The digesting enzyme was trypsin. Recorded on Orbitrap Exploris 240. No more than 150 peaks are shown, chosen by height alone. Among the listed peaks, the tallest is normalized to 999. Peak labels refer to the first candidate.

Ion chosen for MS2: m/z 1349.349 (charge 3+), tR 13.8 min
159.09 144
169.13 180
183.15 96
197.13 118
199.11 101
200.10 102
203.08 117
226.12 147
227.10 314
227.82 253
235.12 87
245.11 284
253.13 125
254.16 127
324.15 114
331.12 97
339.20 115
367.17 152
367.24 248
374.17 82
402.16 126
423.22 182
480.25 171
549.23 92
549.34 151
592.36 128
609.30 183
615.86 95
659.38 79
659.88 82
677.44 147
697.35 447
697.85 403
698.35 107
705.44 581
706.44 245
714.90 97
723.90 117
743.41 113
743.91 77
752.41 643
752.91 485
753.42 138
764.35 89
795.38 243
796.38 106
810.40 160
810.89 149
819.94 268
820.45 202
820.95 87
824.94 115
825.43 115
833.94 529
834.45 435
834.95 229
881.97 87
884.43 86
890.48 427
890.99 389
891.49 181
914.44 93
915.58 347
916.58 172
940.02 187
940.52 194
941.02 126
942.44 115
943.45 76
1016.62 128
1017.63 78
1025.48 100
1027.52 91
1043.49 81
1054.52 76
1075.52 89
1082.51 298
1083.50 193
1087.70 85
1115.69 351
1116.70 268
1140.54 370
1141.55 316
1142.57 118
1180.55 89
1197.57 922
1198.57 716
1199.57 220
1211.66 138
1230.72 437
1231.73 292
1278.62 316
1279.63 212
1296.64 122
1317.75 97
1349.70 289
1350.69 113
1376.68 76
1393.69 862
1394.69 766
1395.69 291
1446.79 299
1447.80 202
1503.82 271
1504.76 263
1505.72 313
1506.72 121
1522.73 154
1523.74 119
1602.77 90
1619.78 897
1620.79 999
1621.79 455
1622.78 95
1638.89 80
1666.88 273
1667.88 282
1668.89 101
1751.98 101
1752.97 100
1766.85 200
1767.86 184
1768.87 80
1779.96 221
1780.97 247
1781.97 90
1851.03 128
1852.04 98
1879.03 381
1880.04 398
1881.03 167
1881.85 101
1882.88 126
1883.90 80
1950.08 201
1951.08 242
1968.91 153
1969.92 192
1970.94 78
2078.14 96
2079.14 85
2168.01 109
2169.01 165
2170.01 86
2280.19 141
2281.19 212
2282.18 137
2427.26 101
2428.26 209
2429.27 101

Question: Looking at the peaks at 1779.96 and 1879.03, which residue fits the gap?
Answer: The gap comes to 99.07. The residue that fits is valine (V), residue mass 99.07.

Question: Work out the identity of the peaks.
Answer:
1620.79	y14 isotope
1197.57	y10
1619.78	y14
1393.69	y12
1394.69	y12 isotope
1198.57	y10 isotope
752.41	b14++
705.44	b6
833.94	b15++
752.91	b14++ isotope
1621.79	y14 2nd isotope
697.35	y12++
1230.72	b11
834.45	b15++ isotope
890.48	b16++
697.85	y12++ isotope
1880.04	b17 isotope
890.99	b16++ isotope
1879.03	b17
1140.54	y9
1115.69	b10
915.58	b8
1141.55	y9 isotope
1278.62	y11-H2O
227.10	internal PE
1505.72	y13-NH3
1446.79	b13
1231.73	b11 isotope
1395.69	y12 2nd isotope
1667.88	b15 isotope
1666.88	b15
1503.82	b14
1116.70	b10 isotope
367.24	b3
1780.97	b16 isotope
706.44	b6 isotope
795.38	y6
1951.08	b18 isotope
834.95	b15++ 2nd isotope
1779.96	b16
1199.57	y10 2nd isotope
2281.19	b21 isotope
1279.63	y11-H2O isotope
2428.26	b22 isotope
1447.80	b13 isotope
1950.08	b18
1766.85	y15
940.52	b17++ isotope
1969.92	y17 isotope
940.02	b17++
1767.86	y15 isotope
609.30	y5
423.22	internal PEPV
891.49	b16++ 2nd isotope
169.13	internal PV-CO
916.58	b8 isotope
480.25	y4
1881.03	b17 2nd isotope
2169.01	y19 isotope
810.40	y14++
1522.73	y13
1968.91	y17
367.17	y3
549.34	b10-H2O++
810.89	y14++ isotope
226.12	internal PQ
677.44	a6
159.09	Imm-W
2280.19	b21
753.42	b14++ 2nd isotope
2282.18	b21 2nd isotope
1016.62	b9
592.36	b5
1851.03	a17
254.16	b2
402.16	internal AQSD
941.02	b17++ 2nd isotope
253.13	y2
1296.64	y11
1506.72	y13-NH3 isotope
1523.74	y13 isotope
197.13	internal PV
1142.57	y9 2nd isotope
723.90	b13++
824.94	b15-H2O++
942.44	y7
339.20	internal LPQ
324.15	internal PEP
743.41	b14-H2O++
2168.01	y19
698.35	y12++ 2nd isotope
796.38	y6 isotope
200.10	internal AQ
1668.89	b15 2nd isotope
2429.27	b22 2nd isotope
2427.26	b22
199.11	internal PT
1025.48	y8-H2O
1852.04	a17 isotope
714.90	b13-H2O++
331.12	internal QSD
1317.75	b12
2078.14	b19
615.86	b11++
1622.78	y14 3rd isotope
1602.77	y14-NH3
1781.97	b16 2nd isotope
1180.55	y10-NH3
235.12	y2-H2O
881.97	b16-NH3++
2170.01	y19 2nd isotope
1087.70	a10
2079.14	b19 isotope
659.88	b12++ isotope
374.17	internal FPE
1043.49	y8
1768.87	y15 2nd isotope
1638.89	a15
659.38	b12++
1017.63	b9 isotope
743.91	b14-H2O++ isotope
943.45	y7 isotope

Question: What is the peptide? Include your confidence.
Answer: RPLPQLPITVDSEGYLVAQSDFPEPVGPTFWEINHP
Match confidence: 0.99

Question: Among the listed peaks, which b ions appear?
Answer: b2, b3, b5, b6, b8, b9, b10, b11, b12, b13, b14, b15, b16, b17, b18, b19, b21 and b22.